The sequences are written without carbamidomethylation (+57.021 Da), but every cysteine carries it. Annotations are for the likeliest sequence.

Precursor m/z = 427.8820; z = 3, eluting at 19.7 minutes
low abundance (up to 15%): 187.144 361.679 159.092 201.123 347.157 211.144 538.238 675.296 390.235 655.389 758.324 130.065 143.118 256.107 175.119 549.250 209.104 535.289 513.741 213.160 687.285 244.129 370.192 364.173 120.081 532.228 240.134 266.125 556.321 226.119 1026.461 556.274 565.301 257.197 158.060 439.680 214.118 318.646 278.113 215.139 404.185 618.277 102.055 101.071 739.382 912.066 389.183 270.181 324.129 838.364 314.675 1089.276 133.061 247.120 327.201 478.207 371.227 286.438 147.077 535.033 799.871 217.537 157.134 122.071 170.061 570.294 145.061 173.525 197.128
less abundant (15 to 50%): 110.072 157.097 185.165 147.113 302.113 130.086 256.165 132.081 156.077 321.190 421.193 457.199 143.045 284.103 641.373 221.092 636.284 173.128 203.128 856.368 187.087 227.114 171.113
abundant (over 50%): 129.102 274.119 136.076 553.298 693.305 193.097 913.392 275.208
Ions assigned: imm Q = 101.071, imm H = 110.072, a2 = 129.102, imm Y = 136.076, y1 = 156.077, b2 = 157.097, y2-H2O = 209.104, y2 = 227.114, b3 = 256.165, int. GHA = 266.125, int. GVI = 270.181, int. GYG = 278.113, y6^2 = 318.646, int. GVIG = 327.201, y7^2 = 347.157, y3 = 364.173, y4 = 421.193, y9^2 = 457.199, y10^2 = 513.741, y5-NH3 = 532.228, y5 = 549.250, y6-H2O = 618.277, y6 = 636.284, y7-H2O = 675.296, y7 = 693.305, y8-H2O = 838.364, y8 = 856.368, y9 = 913.392
Possible identities:
1. VGVIGYGSQGHAH (0.99)
PTMs: none
Formula: C56H84N18O17
Error: -1.6 ppm
Share of listed intensity explained: 39%
Bonds covered: 11 of 12
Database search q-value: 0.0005
Precursor neutral mass: 1280.624 Da
Cleavage: one end was not made by the enzyme

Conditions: Species in the dataset: Homo sapiens and Mycobacterium tuberculosis H37Rv. The sample: material: exhaled breath condensate; extract: total protein, trypsin digest. The proteins had been digested by trypsin. The instrument used was Q Exactive HF-X.